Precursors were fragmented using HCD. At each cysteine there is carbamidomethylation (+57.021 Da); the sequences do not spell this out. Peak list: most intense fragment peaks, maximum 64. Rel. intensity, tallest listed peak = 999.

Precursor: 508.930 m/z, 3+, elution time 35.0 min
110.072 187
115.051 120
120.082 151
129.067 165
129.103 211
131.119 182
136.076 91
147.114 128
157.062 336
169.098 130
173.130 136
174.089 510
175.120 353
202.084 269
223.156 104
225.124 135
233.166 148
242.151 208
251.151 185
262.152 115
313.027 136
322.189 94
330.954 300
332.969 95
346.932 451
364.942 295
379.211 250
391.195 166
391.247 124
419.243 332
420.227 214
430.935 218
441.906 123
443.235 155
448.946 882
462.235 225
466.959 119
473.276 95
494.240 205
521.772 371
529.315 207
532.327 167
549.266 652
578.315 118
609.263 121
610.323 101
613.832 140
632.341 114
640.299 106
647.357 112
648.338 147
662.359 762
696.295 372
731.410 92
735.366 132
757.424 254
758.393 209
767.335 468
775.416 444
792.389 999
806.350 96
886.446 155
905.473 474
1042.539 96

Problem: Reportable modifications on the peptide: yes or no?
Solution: No, nothing to report.

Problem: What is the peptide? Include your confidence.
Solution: NSPALHIGSVSATDR
Est. probability: 0.90

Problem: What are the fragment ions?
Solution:
- y1, 175.120
- y3, 391.195
- y4, 462.235
- y5, 549.266
- y6, 648.338
- y7, 735.366
- y8, 792.389
- y9, 905.473
- y10, 1042.539
- y10++, 521.772
- y11++, 578.315
- y12++, 613.832
- y13++, 662.359
- y13+++, 441.906
- b2, 202.084
- a2, 174.089
- ALH internal, 322.189
- PALH internal, 419.243
- PALHI internal, 532.327
- immonium H, 110.072